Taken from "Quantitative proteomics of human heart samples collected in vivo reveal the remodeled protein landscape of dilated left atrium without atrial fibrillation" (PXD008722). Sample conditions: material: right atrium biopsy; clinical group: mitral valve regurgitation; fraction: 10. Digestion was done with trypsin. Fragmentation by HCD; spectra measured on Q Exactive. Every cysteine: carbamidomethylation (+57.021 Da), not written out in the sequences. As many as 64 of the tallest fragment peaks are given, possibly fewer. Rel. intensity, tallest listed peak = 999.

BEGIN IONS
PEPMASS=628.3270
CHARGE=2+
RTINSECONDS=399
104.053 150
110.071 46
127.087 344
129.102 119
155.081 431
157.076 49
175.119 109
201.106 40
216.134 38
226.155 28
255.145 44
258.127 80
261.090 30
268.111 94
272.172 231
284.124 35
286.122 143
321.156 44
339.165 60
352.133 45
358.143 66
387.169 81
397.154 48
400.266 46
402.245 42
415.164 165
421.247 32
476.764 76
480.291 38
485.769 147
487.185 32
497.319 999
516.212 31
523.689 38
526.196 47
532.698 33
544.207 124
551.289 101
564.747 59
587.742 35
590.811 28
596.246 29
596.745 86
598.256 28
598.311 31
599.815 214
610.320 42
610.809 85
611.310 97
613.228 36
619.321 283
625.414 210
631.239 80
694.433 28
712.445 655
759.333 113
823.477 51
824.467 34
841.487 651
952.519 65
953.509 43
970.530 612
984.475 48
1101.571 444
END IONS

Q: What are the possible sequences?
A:
  GPMEESKPKPR - very strong, 99%

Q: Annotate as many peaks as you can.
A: 497.319 is y4, 712.445 is y6, 841.487 is y7, 970.530 is y8, 1101.571 is y9, 155.081 is b2, 127.087 is a2, 619.321 is precursor-H2O²⁺, 272.172 is y2, 599.815 is y10²⁺, 625.414 is y5, 415.164 is b4, 104.053 is imm(M), 485.769 is y8²⁺, 286.122 is b3, 544.207 is b5, 759.333 is b7, 175.119 is y1, 551.289 is y9²⁺, 268.111 is b3-H2O, 387.169 is a4, 631.239 is b6, 258.127 is a3, 476.764 is y8-H2O²⁺, 358.143 is int(PME), 952.519 is y8-H2O, 823.477 is y7-H2O, 984.475 is b9, 397.154 is b4-H2O, 526.196 is b5-H2O, 400.266 is y3, 255.145 is y2-NH3, 953.509 is y8-NH3, 216.134 is int(SK), 480.291 is y4-NH3, 613.228 is b6-H2O, 824.467 is y7-NH3, 487.185 is int(PMEE), 421.247 is y7²⁺, 516.212 is a5, 261.090 is int(ME), 226.155 is int(KP), 590.811 is y10-H2O²⁺, 694.433 is y6-H2O

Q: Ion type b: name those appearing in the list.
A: b2, b3, b4, b5, b6, b7 and b9.

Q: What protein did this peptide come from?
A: Troponin T, cardiac muscle (TNNT2, P45379), residues 68 to 78.

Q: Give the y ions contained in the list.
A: y1, y2, y3, y4, y5, y6, y7, y8, y9 and y10.